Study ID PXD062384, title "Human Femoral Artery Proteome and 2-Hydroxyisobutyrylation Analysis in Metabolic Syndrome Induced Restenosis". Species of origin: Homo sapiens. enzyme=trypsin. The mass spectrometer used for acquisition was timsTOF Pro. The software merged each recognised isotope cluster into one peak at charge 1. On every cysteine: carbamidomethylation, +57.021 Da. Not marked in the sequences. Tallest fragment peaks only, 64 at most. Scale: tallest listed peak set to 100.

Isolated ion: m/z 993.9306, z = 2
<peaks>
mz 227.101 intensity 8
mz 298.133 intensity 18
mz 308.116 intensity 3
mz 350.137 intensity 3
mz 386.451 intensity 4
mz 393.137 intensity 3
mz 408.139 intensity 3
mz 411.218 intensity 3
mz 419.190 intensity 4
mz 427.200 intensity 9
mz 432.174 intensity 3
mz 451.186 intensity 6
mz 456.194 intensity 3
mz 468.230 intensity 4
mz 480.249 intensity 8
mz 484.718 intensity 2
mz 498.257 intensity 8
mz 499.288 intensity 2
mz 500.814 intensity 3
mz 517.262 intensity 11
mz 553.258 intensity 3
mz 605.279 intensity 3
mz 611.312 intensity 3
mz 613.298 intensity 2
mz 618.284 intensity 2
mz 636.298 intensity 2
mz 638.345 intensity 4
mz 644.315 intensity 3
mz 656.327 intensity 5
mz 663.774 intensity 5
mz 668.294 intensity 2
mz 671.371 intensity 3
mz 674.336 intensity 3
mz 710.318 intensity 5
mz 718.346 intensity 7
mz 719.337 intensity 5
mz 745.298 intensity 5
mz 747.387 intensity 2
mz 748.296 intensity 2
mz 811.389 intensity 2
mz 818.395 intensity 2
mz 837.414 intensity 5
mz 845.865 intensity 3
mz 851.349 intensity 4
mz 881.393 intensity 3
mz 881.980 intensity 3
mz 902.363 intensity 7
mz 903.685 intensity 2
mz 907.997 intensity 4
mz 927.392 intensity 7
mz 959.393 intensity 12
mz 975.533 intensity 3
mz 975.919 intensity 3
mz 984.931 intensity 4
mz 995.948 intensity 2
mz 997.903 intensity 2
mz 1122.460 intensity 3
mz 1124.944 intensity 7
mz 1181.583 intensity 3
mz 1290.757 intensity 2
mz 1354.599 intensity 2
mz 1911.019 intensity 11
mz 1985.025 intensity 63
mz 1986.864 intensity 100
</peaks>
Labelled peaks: 605.279 y6 | 902.363 y8 | 959.393 y9 | 1122.460 y10 | 663.774 y12++ | 745.298 y13++ | 227.101 b2 | 411.218 b4 | 498.257 b5 | 718.346 b7 | 480.249 b5-H2O | 984.931 prec-H2O++
Sequence: (+26.02)-EAALSYGFYGCHCGVGGR (prob. 90%)
Modifications: an acetaldehyde adduct on the N-terminus; Precursor error: -2.3 ppm; Intensity explained: 17%; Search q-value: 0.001; Organism: Homo sapiens; Measured neutral mass: 1985.847 Da